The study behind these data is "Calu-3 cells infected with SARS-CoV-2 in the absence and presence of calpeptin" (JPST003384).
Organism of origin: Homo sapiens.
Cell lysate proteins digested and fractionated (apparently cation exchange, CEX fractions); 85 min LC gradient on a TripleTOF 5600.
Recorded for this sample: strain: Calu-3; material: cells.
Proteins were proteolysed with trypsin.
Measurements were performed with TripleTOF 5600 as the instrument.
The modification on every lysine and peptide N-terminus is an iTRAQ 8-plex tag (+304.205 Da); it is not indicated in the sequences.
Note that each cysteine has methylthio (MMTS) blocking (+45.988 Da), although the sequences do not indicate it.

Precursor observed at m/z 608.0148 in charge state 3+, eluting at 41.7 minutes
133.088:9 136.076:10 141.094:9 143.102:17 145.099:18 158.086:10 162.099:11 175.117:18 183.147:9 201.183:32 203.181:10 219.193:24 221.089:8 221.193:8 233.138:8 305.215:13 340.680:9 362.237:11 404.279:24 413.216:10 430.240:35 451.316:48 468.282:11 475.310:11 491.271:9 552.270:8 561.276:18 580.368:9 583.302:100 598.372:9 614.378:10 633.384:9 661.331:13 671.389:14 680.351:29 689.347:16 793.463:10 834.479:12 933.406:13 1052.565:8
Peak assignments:
451.316 y(1)
614.378 y(2)
404.279 b(1)
633.384 b(3)
1052.565 b(7)
136.076 immonium Y
Leading candidate: VTQSNFAVGYK 0.99
PTMs: only the fixed ones; Molecular formula: C69[13C]14H132N20[15N]2O23; Precursor error: -1.1 ppm; Bonds covered: 5 of 10; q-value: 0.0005; Protein's organism: Homo sapiens
Probable second peptide in the scan: YDPPLEDGAMPSAR [z=3] - y(1) 175.117, y(4) 430.240, y(5) 561.276, b(2) 583.302, b(3) 680.351, y(9) 933.406